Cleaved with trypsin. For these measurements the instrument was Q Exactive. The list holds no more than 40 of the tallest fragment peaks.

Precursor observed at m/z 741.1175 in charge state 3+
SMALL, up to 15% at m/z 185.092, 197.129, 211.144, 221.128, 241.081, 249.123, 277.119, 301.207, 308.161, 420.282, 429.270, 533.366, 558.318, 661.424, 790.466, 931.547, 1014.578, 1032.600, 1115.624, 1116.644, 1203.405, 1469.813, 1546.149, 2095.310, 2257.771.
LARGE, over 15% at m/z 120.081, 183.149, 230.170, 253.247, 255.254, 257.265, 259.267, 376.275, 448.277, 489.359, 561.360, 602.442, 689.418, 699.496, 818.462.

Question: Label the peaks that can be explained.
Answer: y1 +K[TMT6plex] = 376.275 | y2 +L = 489.359 | y3 +L = 602.442 | y4 +P = 699.496 | b1 +[TMT6plex]-A = 301.207 | b2 +F = 448.277 | b3 +L = 561.360 | b4 +Q = 689.418 | b5 +E = 818.462 | b6 +L = 931.547 | b7 +T = 1032.600 | b7-H2O = 1014.578 | b8-H2O = 1115.624 | a2 = 420.282 | a3 = 533.366 | a4 = 661.424 | a5 = 790.466 | internal IP-CO = 183.149 | internal IP = 211.144 | internal TF-CO = 221.128 | internal TF = 249.123 | internal FE = 277.119 | imm. F = 120.081 | cleaved tag = 230.170

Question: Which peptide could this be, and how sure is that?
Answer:
* [TMT6plex]-AFLQELTTFEIPLLK[TMT6plex] (prob. 99%)

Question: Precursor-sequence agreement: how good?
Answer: Compared with the calculated m/z (741.1131), the error amounts to +5.9 ppm.

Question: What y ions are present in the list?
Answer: y1, y2, y3 and y4.

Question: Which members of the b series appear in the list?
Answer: b1, b2, b3, b4, b5, b6 and b7.